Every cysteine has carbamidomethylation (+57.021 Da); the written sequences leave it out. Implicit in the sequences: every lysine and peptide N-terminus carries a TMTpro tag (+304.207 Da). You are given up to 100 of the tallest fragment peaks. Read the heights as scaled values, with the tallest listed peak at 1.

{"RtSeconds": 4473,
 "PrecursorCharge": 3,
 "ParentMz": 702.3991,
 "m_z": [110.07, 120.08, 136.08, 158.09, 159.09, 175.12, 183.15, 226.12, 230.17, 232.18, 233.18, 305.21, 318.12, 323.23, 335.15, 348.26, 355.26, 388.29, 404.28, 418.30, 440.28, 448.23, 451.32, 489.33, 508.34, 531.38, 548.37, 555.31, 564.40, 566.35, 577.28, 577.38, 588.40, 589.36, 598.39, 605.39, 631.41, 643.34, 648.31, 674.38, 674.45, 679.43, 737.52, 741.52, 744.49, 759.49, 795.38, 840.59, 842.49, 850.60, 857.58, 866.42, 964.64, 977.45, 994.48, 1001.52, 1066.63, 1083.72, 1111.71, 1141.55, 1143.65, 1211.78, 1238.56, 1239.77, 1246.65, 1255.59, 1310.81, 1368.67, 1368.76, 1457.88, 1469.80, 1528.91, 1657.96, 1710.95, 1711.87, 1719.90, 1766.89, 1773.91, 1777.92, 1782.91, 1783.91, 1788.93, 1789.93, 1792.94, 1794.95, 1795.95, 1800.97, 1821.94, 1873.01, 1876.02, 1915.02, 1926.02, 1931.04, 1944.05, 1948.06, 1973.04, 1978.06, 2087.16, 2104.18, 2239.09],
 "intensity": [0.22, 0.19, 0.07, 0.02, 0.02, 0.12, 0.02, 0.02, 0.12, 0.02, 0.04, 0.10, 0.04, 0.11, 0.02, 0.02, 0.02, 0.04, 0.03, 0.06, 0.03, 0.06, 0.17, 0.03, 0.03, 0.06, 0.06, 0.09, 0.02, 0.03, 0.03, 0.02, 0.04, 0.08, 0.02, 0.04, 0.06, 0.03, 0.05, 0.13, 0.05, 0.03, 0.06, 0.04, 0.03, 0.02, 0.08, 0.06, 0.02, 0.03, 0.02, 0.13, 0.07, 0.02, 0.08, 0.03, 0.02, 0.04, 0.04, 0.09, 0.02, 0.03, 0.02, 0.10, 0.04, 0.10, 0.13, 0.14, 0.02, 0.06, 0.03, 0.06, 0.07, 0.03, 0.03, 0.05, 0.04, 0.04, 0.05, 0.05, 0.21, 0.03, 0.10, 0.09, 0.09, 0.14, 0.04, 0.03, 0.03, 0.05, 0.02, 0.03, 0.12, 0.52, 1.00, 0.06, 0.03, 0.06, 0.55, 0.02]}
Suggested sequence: KLNFQAFAELCR
Probability: 99%
Mods: only the fixed ones | Theoretical neutral mass: 2104.1749 Da | Explained intensity: 26% | Bonds covered: 11 of 11 | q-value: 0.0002 | Observed mass: 2104.175 Da | Residues the ladder does not order: none
Fragment annotation: 175.12 y1+; 335.15 y2+; 448.23 y3+; 577.28 y4+; 648.31 y5+; 795.38 y6+; 866.42 y7+; 994.48 y8+; 1141.55 y9+; 1255.59 y10+; 1368.67 y11+; 737.52 b1+; 850.60 b2+; 964.64 b3+; 1111.71 b4+; 1239.77 b5+; 1310.81 b6+; 1457.88 b7+; 1528.91 b8+; 1657.96 b9+; 158.09 y1-NH3+; 318.12 y2-NH3+; 977.45 y8-NH3+; 1238.56 y10-NH3+; 1083.72 a4+; 1211.78 a5+; 120.08 imm(F); 305.21 cleaved tag

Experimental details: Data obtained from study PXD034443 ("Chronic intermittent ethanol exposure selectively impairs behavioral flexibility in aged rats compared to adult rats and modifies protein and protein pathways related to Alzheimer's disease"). Origin (species): Rattus norvegicus. Conditions of this sample: material: hippocampus; time: young adult (8 weeks old at start); tmt mix: ethanol gavage and water gavage rats; fraction: 21. Proteolysis was carried out with trypsin. Measured on Q Exactive HF.